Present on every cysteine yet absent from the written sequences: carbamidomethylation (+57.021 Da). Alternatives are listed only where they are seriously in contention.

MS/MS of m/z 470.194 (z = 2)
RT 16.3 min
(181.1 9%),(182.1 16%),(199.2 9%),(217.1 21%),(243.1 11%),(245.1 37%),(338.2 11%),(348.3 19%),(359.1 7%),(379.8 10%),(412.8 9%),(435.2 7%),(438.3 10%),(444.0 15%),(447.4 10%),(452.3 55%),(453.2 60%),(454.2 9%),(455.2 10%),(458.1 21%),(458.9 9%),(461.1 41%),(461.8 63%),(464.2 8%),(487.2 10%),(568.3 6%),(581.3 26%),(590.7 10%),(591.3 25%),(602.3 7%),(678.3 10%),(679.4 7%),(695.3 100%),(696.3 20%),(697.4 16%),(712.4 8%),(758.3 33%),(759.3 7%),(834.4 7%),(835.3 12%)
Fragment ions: 182.1: y1+, 338.2: y2+, 453.2: y3+, 581.3: y4+, 695.3: y5+, 348.3: y5++, 412.8: y6++, 245.1: b2+, 359.1: b3+, 487.2: b4+, 602.3: b5+, 758.3: b6+, 379.8: b6++, 435.2: y3-H2O+, 678.3: y5-NH3+, 217.1: a2+, 461.1: parent-H2O++, 454.2: y3+ M+1, 696.3: y5+ M+1, 759.3: b6+ M+1
Possible identities:
1) DENQDRY: firm, 99%
Mods: none
Elemental formula: C37H54N12O17
Share of listed intensity explained: 59%
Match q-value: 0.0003
Protein match: Cytosolic non-specific dipeptidase (CNDP2, Q96KP4)
Residues: 12-18
Species: Homo sapiens
Measured neutral mass: 938.373 Da
Residues whose order the peaks leave open: none

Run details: Derived from Homo sapiens. Sample details: method: Orbitrap Fusion Lumos, chymotrypsin digest, CID. Digest: chymotrypsin. The spectra were recorded with CID fragmentation. Fragment masses are of low resolution, good to about 0.5 m/z.